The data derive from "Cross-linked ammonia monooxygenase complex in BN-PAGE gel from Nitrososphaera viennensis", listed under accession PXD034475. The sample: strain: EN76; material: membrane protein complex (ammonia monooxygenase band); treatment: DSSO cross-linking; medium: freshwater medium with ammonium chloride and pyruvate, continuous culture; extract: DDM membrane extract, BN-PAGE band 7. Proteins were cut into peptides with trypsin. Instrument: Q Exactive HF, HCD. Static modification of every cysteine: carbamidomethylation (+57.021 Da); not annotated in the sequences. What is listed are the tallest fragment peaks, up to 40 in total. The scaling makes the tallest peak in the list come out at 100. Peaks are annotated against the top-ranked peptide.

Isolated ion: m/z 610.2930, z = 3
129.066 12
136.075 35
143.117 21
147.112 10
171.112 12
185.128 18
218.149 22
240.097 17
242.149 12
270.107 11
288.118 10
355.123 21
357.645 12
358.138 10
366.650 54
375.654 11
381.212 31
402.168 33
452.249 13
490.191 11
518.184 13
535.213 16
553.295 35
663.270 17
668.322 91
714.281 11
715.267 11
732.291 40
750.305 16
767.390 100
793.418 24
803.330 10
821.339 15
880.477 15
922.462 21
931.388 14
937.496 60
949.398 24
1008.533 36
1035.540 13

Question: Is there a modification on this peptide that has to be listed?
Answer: No reportable modification.

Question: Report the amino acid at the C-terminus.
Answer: Lysine (K).

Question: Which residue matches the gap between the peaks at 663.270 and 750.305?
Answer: The gap is 87.035, which matches serine (S), residue mass 87.032.

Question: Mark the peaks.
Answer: 147.112: y1 | 218.149: y2 | 381.212: y3 | 452.249: y4 | 553.295: y5 | 668.322: y6 | 767.390: y7 | 880.477: y8 | 937.496: y9 | 1008.533: y10 | 535.213: b4 | 663.270: b5 | 750.305: b6 | 821.339: b7 | 949.398: b9 | 240.097: b2-17 | 355.123: b3-17 | 518.184: b4-17 | 732.291: b6-18 | 803.330: b7-18 | 931.388: b9-18 | 129.066: int AG | 143.117: int GL-28 | 171.112: int GL | 242.149: int AGL | 270.107: int DTA-18 | 288.118: int DTA | 136.075: immonium Y

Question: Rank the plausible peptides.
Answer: QQDYQSAAGLVDTAYAK
How sure: 99%

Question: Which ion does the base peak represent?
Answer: Assignment for m/z 767.390: y7, i.e. the last 7 residues (VDTAYAK), charge 1+.